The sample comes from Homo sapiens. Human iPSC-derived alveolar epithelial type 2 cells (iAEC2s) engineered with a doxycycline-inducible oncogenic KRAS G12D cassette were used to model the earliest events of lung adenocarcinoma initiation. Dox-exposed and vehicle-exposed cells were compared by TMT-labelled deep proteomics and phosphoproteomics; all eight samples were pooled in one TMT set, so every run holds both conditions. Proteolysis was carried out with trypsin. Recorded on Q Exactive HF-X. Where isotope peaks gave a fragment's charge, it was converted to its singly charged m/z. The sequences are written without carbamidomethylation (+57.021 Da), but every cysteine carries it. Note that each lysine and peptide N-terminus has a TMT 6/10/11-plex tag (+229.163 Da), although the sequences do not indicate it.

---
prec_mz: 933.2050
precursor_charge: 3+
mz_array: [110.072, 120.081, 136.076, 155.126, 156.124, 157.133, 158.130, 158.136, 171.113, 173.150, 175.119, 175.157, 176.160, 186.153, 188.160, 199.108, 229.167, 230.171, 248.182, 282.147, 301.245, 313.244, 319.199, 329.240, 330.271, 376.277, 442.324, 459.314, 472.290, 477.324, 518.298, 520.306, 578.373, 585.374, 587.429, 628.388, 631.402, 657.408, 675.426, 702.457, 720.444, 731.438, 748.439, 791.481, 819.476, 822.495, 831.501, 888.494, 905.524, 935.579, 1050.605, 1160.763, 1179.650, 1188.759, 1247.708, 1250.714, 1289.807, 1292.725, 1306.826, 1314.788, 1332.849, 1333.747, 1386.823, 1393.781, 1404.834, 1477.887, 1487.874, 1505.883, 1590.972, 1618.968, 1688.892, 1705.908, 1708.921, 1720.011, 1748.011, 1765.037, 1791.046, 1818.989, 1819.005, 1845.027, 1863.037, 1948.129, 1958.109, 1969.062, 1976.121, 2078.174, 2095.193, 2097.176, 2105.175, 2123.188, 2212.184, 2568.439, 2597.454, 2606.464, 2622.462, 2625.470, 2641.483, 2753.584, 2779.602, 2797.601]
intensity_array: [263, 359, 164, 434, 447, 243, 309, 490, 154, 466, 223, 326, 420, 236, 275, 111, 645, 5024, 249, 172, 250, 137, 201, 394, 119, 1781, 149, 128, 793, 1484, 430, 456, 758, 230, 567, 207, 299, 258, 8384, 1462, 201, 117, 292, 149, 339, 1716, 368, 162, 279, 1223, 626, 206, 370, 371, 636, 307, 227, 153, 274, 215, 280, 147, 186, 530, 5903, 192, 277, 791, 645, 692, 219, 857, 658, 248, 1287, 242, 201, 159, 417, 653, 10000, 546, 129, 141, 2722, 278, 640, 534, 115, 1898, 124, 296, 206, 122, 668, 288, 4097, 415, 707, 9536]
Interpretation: KDEKTDTLEDLFPTTK, 99%
Modified residues: only the fixed ones
Theoretical neutral mass: 2796.5932 Da
Intensity explained: 73%
Backbone bonds with an ion: 15 of 15
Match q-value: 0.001
Measured neutral mass: 2796.593 Da
Stretches of unproven order: none
Annotated peaks: imm. F (120.08); internal PT-CO (171.11); internal PT (199.11); tag ion (230.17); y1 (376.28); y2-H2O (459.31); y2 (477.32); y3 (578.37); b1 (587.43); y4 (675.43); b2 (702.46); y5 (822.50); b3 (831.50); y6 (935.58); y7 (1050.61); a4 (1160.76); y8 (1179.65); b4 (1188.76); b5 (1289.81); y9 (1292.73); b6-H2O (1386.82); y10 (1393.78); b6 (1404.83); a7 (1477.89); b7-H2O (1487.87); b7 (1505.88); a8 (1590.97); b8 (1618.97); a9 (1720.01); b9 (1748.01); b10-H2O (1845.03); b10 (1863.04); a11 (1948.13); b11-H2O (1958.11); b11 (1976.12); a12 (2095.19); b12-H2O (2105.18); b12 (2123.19); parent (2797.60)